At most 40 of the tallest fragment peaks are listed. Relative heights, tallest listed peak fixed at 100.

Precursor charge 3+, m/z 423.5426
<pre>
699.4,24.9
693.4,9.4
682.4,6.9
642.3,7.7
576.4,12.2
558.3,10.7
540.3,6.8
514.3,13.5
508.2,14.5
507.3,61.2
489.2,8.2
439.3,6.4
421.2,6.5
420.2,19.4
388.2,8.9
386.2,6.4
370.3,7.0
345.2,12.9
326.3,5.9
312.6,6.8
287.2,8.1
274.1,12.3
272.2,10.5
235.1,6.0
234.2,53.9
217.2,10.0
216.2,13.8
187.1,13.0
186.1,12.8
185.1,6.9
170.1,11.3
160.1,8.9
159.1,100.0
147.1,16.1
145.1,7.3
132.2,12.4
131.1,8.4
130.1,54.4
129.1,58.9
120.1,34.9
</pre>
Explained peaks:
mz,ion
147.1,y1
234.2,y2
420.2,y4
507.3,y5
693.4,y6
287.2,b3
388.2,b4
576.4,b6
129.1,y1-H2O
216.2,y2-H2O
345.2,y3-H2O
489.2,y5-H2O
370.3,b4-H2O
558.3,b6-H2O
421.2,y4 13C
508.2,y5 13C
Best candidate: TGKTSTWSGESK
Certainty: firm
Elemental formula: C53H85N15O21 | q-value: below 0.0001 | From protein: Nucleolin (Ncl, P09405) | Protein positions: 476-487 | Taxon: Mus musculus | Order not shown by the fragments: T1-K3, S5-T6, G9-E10

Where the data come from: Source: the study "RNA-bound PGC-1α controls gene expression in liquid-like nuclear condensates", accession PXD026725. The sample comes from Mus musculus. Proteolysis: trypsin. Fragment masses are of low resolution, good to about 0.5 m/z.